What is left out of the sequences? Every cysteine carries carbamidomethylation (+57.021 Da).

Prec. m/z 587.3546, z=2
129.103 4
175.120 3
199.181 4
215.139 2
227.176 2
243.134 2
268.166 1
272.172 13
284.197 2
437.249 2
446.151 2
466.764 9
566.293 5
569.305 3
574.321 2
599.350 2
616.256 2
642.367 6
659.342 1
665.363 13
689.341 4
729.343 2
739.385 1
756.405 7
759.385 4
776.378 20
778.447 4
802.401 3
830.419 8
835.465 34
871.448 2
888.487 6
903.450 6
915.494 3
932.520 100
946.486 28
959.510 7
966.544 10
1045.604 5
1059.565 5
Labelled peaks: y1 at 175.120 | y3 at 437.249 | y4 at 566.293 | y5 at 665.363 | y6 at 778.447 | y7 at 835.465 | y8 at 932.520 | y8(2+) at 466.764 | y9 at 1045.604 | y8-17 at 915.494 | LPG internal at 268.166 | PGIVEY internal at 659.342
Match: KLPGIVEYVR
P(correct): 99%
Formula: C55H92N14O14 | Theoretical neutral mass: 1172.6917 Da | Mass error: +2.5 ppm | Matched intensity: 53% | Bond coverage: 8 of 9 | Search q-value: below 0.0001 | Protein: Nuclease and tudor domain-containing protein (BN1205_035920, B9PNS2) | Species: Toxoplasma gondii

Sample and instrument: The study's record names Homo sapiens and Toxoplasma gondii RH. Sample conditions: strain: RH AP2XII-1 mAID / AP2XI-2 mAID; material: infected human foreskin fibroblast cells; genotype: AP2XII-1 and AP2XI-2 conditional double knockdown (auxin-inducible degron); treatment: indole-3-acetic acid (AP2 depletion); time: 48 h; medium: DMEM with 10% fetal bovine serum. Enzymatic digestion was performed using trypsin. Instrument | Q Exactive HF.